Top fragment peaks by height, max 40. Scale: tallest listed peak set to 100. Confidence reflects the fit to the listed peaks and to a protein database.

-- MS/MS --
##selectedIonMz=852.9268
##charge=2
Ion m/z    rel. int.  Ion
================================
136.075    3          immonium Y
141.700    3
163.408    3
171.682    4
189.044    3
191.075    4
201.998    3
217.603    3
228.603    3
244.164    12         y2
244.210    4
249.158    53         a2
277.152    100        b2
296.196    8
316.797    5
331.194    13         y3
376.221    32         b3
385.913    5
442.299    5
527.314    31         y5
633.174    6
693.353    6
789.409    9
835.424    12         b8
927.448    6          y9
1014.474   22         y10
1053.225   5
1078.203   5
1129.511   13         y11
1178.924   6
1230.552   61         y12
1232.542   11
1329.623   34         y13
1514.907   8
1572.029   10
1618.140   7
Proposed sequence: IYVVTDSGNDNPVSPK (confidence 99%)
Modified residues: none | Monoisotopic mass: 1703.8366 Da | Precursor error: +1.4 ppm | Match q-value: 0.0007 | Order taken from the database: I1-Y2, N9-N11, P12-V13, P15-K16

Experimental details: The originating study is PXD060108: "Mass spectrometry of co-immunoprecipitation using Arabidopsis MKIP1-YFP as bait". The material is from Arabidopsis thaliana. Soluble leaf proteins immunoprecipitated with anti-YFP µMACS beads; TCA precipitation, microwave trypsin digestion, optional Phoenix cleanup; nanoAcquity C18 90-min gradient, Q Exactive DDA top12 HCD; MaxQuant. Sample conditions: strain: Col-0; extract: anti-YFP co-immunoprecipitate. Digestion enzyme: trypsin. Acquired on Q Exactive. These are deconvoluted peaks, so an ion of higher charge, the precursor included, can appear at its 1+ m/z.